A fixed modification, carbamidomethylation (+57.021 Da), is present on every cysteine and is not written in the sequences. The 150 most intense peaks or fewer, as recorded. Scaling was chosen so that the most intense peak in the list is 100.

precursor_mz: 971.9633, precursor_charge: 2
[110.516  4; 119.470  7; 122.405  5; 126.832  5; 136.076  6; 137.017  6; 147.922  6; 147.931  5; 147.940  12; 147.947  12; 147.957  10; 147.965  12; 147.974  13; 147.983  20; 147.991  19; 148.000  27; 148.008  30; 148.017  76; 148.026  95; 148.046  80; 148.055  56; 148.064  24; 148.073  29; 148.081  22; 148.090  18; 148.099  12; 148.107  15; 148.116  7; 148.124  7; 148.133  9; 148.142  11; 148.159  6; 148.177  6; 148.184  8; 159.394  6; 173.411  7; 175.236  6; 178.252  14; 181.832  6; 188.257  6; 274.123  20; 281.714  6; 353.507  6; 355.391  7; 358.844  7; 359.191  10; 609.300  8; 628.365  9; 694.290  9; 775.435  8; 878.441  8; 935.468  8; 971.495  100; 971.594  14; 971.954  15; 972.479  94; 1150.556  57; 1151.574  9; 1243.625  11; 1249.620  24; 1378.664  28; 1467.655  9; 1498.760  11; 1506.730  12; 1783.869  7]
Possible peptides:
1) ICYQEVSQCFGVLSSR[+10.0083] | 90%
Calculated mass: 1941.8952 Da
Precursor error: +8.6 ppm
Intensity explained: 17%
Bonds covered: 9 of 15
Protein match: DNA damage-binding protein 1 (DDB1, Q16531)
Organism: Homo sapiens
Neutral mass: 1941.912 Da
Labelled peaks:
136.076 immonium Y
274.123 b2
359.191 y3
628.365 y6
694.290 b5
775.435 y7
935.468 y8
971.954 precursor(2+)
1150.556 y10
1249.620 y11
1378.664 y12
1506.730 y13

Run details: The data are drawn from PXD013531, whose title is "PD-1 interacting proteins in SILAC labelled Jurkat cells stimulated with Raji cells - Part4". Sample source (organism): Homo sapiens. Recorded for this sample: strain: Jurkat T cells with heavy-labelled Raji B cells; material: PD-1-OST affinity-purified complexes from cell lysate; extract: Strep-Tactin affinity purification. The proteins underwent trypsin digestion. Data were collected on Orbitrap Fusion Lumos. These are deconvoluted peaks, so an ion of higher charge, the precursor included, can appear at its 1+ m/z.